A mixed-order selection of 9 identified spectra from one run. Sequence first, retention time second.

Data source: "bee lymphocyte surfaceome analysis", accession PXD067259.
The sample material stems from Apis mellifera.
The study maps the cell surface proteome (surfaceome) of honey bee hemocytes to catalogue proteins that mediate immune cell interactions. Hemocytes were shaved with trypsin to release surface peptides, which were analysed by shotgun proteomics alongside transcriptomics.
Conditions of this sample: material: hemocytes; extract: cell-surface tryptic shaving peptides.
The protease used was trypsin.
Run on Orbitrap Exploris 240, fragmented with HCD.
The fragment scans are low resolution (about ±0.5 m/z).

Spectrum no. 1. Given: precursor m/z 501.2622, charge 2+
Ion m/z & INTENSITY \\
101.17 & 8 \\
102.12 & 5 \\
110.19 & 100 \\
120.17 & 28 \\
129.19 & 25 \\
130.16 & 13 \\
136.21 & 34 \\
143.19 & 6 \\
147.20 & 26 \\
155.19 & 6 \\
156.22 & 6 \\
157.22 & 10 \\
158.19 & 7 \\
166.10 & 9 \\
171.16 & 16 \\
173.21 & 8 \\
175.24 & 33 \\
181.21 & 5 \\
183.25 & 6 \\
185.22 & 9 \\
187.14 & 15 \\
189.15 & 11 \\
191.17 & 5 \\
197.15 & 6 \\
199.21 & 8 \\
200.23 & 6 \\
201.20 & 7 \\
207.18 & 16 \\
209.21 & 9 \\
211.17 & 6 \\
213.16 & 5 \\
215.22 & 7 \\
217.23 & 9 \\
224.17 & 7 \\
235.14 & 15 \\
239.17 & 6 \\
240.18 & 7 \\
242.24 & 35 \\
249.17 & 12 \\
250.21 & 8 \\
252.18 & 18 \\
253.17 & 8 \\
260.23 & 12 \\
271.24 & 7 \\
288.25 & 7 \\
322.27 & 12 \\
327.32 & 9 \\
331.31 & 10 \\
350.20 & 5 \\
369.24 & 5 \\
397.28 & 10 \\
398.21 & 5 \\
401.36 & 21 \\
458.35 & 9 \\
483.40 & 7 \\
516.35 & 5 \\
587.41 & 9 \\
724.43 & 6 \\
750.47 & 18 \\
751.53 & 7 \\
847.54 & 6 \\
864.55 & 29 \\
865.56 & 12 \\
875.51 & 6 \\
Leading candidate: HNYADIIR (prob. 99%)
Fragment ions:
136.21 → Y immonium
175.24 → y1
864.55 → y7
401.36 → y3
750.47 → y6
252.18 → b2
235.14 → b2-NH3
865.56 → y7+i
397.28 → b3-H2O
157.22 → y1-H2O
587.41 → y5
271.24 → y2-NH3
751.53 → y6+i
288.25 → y2
224.17 → a2
847.54 → y7-NH3
516.35 → y4
Eluted at 14.4 min

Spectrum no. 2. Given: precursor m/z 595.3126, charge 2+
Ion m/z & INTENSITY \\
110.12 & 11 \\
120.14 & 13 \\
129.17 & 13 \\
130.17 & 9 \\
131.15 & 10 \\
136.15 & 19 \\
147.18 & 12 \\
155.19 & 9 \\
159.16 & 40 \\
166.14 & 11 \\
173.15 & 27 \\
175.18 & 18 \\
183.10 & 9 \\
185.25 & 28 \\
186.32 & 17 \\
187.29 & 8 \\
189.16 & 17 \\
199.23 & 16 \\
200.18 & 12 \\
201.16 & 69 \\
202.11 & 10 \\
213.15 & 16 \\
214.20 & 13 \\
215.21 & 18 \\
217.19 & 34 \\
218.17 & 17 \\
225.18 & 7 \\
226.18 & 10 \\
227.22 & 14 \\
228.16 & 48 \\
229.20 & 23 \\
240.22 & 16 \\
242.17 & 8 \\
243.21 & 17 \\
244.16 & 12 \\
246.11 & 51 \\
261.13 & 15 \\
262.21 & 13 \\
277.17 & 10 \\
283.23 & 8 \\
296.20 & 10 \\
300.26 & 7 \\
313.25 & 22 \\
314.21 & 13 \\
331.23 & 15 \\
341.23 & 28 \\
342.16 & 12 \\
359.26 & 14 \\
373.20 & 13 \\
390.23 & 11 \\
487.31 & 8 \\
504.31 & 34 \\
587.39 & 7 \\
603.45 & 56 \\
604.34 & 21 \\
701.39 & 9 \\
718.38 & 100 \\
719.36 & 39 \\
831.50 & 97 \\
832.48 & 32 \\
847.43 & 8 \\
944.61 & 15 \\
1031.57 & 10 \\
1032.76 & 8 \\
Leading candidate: TGSLLDVNQSR (prob. 99%)
Fragment ions:
718.38 → y6
831.50 → y7
603.45 → y5
246.11 → b3
228.16 → b3-H2O
159.16 → b2
719.36 → y6+i
504.31 → y4
832.48 → y7+i
341.23 → b4-H2O
604.34 → y5+i
175.18 → y1
331.23 → a4
944.61 → y8
359.26 → b4
262.21 → y2
373.20 → y3-NH3
390.23 → y3
131.15 → a2
1031.57 → y9
701.39 → y6-NH3
487.31 → y4-NH3
1032.76 → y9+i
587.39 → b6
Eluted at 17.0 min

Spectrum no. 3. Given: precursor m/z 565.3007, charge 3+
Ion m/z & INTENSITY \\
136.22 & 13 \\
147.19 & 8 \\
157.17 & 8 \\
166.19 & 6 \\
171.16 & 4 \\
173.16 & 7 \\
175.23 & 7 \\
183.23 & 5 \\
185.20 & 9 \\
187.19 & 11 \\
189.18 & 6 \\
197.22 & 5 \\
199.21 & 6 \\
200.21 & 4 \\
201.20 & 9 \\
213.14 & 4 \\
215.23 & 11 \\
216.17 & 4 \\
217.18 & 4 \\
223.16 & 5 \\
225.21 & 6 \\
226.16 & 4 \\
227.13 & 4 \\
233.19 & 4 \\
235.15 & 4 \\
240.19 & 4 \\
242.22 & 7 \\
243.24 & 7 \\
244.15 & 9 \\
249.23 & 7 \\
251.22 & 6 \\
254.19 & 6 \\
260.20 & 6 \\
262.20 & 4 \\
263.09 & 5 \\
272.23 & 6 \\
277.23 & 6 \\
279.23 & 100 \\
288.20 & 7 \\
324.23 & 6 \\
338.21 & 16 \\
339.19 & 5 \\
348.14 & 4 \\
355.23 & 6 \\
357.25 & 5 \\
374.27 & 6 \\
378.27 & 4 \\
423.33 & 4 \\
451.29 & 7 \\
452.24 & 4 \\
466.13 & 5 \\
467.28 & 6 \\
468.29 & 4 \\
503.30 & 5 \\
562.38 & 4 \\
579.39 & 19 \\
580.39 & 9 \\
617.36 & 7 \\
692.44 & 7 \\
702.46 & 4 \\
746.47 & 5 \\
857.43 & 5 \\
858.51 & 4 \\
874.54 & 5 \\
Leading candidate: LSHLQLQQENENLK (prob. 99%)
Fragment ions:
579.39 → b5
338.21 → b3
201.20 → b2
580.39 → b5+i
147.19 → y1
173.16 → a2
451.29 → b4
617.36 → y5
692.44 → b6
242.22 → y2-H2O
260.20 → y2
374.27 → y3
357.25 → y3-NH3
874.54 → y7
746.47 → y6
503.30 → y4
Eluted at 17.8 min

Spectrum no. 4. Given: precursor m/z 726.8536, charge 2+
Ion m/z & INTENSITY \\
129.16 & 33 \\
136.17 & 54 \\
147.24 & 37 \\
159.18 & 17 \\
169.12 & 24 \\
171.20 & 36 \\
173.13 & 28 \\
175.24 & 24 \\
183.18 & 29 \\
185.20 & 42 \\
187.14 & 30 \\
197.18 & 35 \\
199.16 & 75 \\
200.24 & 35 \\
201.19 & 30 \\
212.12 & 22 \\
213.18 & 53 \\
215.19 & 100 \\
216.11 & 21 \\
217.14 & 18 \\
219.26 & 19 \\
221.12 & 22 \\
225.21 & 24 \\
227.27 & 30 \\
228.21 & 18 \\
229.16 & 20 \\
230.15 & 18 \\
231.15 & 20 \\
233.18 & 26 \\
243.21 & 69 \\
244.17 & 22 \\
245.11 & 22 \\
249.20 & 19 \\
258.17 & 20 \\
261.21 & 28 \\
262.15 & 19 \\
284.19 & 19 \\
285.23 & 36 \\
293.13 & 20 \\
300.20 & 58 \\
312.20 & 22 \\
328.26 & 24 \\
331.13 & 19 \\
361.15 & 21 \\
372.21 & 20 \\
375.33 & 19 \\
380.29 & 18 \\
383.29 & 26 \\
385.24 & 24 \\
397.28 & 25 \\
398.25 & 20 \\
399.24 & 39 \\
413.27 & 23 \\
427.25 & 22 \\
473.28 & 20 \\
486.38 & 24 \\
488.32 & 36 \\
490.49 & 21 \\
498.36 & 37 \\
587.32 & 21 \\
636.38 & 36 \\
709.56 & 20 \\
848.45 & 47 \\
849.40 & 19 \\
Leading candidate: ELFTNPDFQVDK (prob. 99%)
Fragment ions:
215.19 → a2
243.21 → b2
848.45 → y7
147.24 → y1
636.38 → y5
129.16 → y1-H2O
225.21 → b2-H2O
587.32 → b5-H2O
361.15 → y3
473.28 → b4-H2O
372.21 → b3-H2O
849.40 → y7+i
Eluted at 32.9 min

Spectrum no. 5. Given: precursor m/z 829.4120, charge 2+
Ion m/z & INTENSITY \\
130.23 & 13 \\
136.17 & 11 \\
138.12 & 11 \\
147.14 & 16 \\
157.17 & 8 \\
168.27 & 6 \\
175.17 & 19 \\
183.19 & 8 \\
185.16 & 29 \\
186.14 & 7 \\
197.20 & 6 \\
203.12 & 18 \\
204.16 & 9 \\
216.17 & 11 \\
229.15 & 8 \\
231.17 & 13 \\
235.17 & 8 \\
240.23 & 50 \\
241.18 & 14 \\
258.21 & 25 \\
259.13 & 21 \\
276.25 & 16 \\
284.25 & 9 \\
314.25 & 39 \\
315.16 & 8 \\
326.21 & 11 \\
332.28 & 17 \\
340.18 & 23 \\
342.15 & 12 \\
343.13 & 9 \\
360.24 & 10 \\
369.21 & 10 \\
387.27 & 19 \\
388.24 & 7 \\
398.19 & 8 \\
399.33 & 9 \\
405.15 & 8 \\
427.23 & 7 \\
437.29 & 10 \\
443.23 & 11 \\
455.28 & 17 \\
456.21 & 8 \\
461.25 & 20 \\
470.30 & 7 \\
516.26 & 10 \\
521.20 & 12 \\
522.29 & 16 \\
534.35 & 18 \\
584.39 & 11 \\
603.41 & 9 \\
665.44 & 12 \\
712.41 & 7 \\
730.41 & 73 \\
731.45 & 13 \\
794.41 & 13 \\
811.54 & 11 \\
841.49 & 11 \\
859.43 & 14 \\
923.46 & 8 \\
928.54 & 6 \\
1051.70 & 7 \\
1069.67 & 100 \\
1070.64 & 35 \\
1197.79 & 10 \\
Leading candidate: TTEEKPIEPVEEEK (prob. 99%)
Fragment ions:
1069.67 → y9
730.41 → y6
314.25 → b3-H2O
1070.64 → y9+i
185.16 → b2-H2O
258.21 → y2-H2O
461.25 → b4
175.17 → a2
387.27 → y3-H2O
203.12 → b2
534.35 → y4
332.28 → b3
147.14 → y1
276.25 → y2
859.43 → y7
731.45 → y6+i
443.23 → b4-H2O
841.49 → y7-H2O
516.26 → y4-H2O
1197.79 → y10
405.15 → y3
712.41 → y6-H2O
1051.70 → y9-H2O
928.54 → b8
Eluted at 11.1 min

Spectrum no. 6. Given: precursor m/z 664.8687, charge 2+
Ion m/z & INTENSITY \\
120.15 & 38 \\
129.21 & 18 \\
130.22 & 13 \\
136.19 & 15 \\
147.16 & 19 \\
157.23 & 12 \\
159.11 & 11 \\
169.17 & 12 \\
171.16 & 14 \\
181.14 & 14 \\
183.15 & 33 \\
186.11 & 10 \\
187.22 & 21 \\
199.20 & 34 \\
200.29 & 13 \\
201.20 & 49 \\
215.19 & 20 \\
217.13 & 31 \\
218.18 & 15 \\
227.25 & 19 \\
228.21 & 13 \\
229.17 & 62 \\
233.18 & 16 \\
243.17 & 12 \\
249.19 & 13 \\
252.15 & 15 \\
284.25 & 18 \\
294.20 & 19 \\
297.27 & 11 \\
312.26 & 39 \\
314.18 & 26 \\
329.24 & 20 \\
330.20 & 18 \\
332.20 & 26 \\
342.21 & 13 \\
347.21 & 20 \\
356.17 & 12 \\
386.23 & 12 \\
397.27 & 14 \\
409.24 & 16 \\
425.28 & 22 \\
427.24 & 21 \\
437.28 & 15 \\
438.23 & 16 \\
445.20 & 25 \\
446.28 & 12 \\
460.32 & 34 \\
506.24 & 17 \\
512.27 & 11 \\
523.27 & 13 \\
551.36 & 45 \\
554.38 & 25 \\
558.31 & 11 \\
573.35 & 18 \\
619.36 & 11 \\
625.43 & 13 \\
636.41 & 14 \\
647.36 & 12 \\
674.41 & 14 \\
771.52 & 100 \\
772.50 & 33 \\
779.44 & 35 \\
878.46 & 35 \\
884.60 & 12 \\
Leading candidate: LDTDLPTLLEAK (prob. 99%)
Fragment ions:
771.52 → y7
229.17 → b2
201.20 → a2
312.26 → b3-H2O
460.32 → y4
772.50 → y7+i
445.20 → b4
427.24 → b4-H2O
347.21 → y3
147.16 → y1
573.35 → y5
218.18 → y2
674.41 → y6
386.23 → y7²⁺
884.60 → y8
558.31 → b5
Eluted at 40.9 min

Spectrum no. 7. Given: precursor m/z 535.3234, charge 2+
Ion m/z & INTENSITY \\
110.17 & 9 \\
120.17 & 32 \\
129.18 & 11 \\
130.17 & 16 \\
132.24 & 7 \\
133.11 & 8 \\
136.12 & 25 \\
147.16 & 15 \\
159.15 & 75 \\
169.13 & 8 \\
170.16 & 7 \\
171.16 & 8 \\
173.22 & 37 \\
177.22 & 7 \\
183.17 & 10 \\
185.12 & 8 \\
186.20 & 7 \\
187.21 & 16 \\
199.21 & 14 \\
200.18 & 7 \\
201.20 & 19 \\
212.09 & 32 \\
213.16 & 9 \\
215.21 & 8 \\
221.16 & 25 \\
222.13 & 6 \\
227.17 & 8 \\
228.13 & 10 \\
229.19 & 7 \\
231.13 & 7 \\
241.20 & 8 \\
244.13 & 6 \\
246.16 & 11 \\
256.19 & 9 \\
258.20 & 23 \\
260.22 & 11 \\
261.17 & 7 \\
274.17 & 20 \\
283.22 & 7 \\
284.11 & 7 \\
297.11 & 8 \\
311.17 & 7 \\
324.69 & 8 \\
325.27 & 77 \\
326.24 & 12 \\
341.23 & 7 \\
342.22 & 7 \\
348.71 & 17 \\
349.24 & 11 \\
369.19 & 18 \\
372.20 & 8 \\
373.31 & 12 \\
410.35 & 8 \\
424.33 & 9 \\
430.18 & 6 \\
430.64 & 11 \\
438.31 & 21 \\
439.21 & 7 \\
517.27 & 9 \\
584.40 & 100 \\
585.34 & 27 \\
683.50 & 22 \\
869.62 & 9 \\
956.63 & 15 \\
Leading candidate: ISWVPNIIK (prob. 99%)
Fragment ions:
584.40 → y5
159.15 → W immonium
173.22 → a2
585.34 → y5+i
683.50 → y6
201.20 → b2
369.19 → b3-H2O
130.17 → y1-NH3
147.16 → y1
956.63 → y8
373.31 → y3
260.22 → y2
129.18 → y1-H2O
183.17 → b2-H2O
869.62 → y7
244.13 → y4²⁺
Eluted at 41.9 min

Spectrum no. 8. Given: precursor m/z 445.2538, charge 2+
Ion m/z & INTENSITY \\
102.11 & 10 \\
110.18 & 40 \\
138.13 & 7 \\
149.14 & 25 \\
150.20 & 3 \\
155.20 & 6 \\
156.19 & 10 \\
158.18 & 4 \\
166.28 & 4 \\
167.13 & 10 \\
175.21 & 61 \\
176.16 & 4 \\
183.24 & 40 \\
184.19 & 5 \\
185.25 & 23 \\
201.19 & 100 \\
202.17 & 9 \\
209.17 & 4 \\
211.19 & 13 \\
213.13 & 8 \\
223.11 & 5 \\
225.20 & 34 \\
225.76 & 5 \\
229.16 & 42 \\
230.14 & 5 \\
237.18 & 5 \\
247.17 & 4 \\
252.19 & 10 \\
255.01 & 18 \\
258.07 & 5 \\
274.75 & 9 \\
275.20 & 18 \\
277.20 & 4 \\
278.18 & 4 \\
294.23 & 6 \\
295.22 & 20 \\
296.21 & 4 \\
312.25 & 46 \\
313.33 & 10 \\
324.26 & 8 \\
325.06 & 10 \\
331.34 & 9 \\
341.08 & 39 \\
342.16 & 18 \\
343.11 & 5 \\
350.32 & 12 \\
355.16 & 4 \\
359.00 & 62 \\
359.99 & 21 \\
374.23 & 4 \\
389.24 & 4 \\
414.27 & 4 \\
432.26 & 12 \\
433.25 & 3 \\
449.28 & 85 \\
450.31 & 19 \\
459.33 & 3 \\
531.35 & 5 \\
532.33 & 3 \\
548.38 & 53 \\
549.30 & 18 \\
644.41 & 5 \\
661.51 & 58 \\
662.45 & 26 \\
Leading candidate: EVLVHHR (prob. 99%)
Fragment ions:
201.19 → a2
449.28 → y3
175.21 → y1
661.51 → y5
548.38 → y4
312.25 → y2
229.16 → b2
110.18 → H immonium
662.45 → y5+i
295.22 → y2-NH3
450.31 → y3+i
549.30 → y4+i
211.19 → b2-H2O
432.26 → y3-NH3
102.11 → a1
274.75 → y4²⁺
331.34 → y5²⁺
324.26 → b3-H2O
294.23 → y2-H2O
644.41 → y5-NH3
531.35 → y4-NH3
158.18 → y1-NH3
433.25 → y3-NH3+i
Eluted at 6.8 min

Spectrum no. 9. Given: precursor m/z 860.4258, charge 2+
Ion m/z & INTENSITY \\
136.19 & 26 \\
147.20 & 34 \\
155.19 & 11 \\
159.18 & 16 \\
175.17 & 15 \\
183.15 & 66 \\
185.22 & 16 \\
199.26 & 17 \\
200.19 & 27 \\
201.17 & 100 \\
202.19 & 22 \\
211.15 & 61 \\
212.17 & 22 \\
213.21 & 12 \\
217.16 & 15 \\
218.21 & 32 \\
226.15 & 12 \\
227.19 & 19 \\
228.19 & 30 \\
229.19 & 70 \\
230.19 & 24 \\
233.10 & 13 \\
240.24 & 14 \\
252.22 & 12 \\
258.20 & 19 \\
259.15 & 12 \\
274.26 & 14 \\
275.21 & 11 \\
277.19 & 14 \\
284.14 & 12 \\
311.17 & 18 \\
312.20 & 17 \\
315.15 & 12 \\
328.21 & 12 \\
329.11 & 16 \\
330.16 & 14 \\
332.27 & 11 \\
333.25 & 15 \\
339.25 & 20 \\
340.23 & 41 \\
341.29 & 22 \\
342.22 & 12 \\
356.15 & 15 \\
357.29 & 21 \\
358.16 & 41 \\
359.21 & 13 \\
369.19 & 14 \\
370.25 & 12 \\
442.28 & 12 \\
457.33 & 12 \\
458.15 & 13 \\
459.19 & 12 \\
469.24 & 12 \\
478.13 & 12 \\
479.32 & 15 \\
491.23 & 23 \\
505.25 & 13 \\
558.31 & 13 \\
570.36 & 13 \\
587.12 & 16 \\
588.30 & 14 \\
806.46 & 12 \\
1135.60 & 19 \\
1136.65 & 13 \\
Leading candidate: EVEVQAEEEQAFLAK (prob. 99%)
Fragment ions:
201.17 → a2
229.19 → b2
211.15 → b2-H2O
358.16 → b3
340.23 → b3-H2O
147.20 → y1
218.21 → y2
200.19 → y2-H2O
1135.60 → y10
1136.65 → y10+i
359.21 → b3+i
457.33 → b4
806.46 → y7
Eluted at 29.9 min